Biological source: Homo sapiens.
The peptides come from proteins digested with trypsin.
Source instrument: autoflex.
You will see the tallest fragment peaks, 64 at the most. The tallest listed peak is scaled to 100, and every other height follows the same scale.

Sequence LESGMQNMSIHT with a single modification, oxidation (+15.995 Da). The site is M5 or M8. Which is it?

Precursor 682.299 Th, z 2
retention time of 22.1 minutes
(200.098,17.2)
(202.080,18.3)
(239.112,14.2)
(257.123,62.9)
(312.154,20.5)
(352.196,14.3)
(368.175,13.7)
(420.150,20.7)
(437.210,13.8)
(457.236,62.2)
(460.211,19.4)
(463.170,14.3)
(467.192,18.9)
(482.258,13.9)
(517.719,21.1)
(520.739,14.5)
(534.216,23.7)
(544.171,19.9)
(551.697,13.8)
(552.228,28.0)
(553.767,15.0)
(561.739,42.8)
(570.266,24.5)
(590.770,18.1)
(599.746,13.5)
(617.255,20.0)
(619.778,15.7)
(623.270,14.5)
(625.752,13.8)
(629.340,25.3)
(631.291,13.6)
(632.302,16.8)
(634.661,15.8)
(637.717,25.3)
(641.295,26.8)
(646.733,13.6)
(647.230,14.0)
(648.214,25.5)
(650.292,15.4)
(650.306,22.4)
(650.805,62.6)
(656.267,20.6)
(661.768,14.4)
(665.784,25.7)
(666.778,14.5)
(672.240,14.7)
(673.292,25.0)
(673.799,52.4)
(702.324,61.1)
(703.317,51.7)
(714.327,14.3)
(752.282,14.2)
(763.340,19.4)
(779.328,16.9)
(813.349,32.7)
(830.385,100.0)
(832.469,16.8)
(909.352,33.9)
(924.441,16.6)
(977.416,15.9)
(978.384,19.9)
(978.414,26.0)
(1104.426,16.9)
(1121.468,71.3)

Site = M5; peptide = LESGM(+15.99)QNMSIHT. The fragment evidence, b5 at 534.216, y6 at 702.324 and y7 at 830.385, agrees with M5 but not with M8.

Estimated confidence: near certain
Matched peaks: y2-H2O = 239.112, y2 = 257.123, b3-H2O = 312.154, y3-H2O = 352.196, int. SGM(+15.99)Q = 420.150, y4 = 457.236, y9++ = 517.719, b5 = 534.216, y10-H2O++ = 552.228, y5-H2O = 570.266, y11-NH3++ = 617.255, y11++ = 625.752, prec-H2O++ = 673.292, prec-NH3++ = 673.799, y6 = 702.324, y7-NH3 = 813.349, y7 = 830.385, y8 = 977.416, y10-NH3 = 1104.426, y10 = 1121.468